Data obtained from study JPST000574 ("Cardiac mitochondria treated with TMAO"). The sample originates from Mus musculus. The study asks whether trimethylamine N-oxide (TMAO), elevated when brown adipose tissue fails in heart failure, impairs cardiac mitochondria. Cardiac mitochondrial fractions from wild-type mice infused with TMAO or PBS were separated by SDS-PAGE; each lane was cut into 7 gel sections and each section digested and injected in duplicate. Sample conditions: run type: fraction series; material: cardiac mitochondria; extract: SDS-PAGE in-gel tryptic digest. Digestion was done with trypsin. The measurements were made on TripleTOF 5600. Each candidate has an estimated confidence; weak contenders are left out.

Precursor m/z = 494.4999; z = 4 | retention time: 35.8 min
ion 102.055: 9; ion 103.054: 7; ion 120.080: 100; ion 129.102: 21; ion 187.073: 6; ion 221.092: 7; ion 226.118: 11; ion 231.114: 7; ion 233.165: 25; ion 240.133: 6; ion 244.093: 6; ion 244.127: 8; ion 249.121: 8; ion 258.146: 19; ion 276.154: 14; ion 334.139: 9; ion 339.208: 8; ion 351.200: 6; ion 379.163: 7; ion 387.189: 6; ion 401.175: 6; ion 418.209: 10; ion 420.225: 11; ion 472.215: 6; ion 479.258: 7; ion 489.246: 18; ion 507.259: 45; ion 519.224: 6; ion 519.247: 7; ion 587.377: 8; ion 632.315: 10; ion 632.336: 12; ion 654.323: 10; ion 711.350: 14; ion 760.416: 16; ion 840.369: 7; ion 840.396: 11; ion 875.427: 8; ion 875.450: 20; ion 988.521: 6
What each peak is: 276.154 [y2], 519.247 [y4], 632.315 [y5], 760.416 [y6], 875.450 [y7], 988.521 [y8], 420.225 [b4], 507.259 [b5], 654.323 [b6], 711.350 [b7], 840.396 [b8], 129.102 [y1-18], 258.146 [y2-18], 387.189 [y3-18], 489.246 [b5-18], 187.073 [int. GE], 221.092 [int. YG], 244.093 [int. NE], 244.127 [int. DK], 334.139 [int. FGE], 379.163 [int. YGAS], 102.055 [Imm-E], 120.080 [Imm-F]
Leading candidate: KYGASFGEFIDKLNEEK
Probability correct: 0.99
Chemical formula: C90H135N21O29 | Share of listed intensity explained: 72% | Source protein: ATP synthase peripheral stalk subunit b, mitochondrial (Atp5pb, Q9CQQ7) | Position in protein: 115-131 | Protein's organism: Mus musculus | Measured neutral mass: 1973.970 Da